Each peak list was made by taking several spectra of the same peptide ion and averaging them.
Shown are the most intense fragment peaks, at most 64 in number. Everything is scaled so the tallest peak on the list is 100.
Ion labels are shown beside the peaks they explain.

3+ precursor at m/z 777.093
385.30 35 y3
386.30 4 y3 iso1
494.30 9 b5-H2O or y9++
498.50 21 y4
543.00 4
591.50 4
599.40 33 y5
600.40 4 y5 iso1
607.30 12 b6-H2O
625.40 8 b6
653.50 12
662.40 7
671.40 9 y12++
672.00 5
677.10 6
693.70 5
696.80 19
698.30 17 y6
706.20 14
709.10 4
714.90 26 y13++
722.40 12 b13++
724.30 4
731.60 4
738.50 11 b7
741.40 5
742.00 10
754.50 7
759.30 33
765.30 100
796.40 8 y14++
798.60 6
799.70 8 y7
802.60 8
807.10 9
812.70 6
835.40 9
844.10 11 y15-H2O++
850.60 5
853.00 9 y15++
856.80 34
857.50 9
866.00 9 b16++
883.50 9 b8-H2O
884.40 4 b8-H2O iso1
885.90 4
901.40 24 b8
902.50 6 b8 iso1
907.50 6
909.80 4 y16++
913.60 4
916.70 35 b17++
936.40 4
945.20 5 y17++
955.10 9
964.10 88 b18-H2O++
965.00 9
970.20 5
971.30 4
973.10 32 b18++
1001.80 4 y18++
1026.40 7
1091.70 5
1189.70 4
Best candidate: EPTLAILYSPEQTSTVTLPLR (confident)
Chemical formula: C105H173N25O34; Calculated monoisotopic mass: 2328.2577 Da; Species: Schizosaccharomyces pombe

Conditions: The sample is from Schizosaccharomyces pombe. Note that fragmentation was by CID. Expect fragment mass errors of up to 0.5 m/z.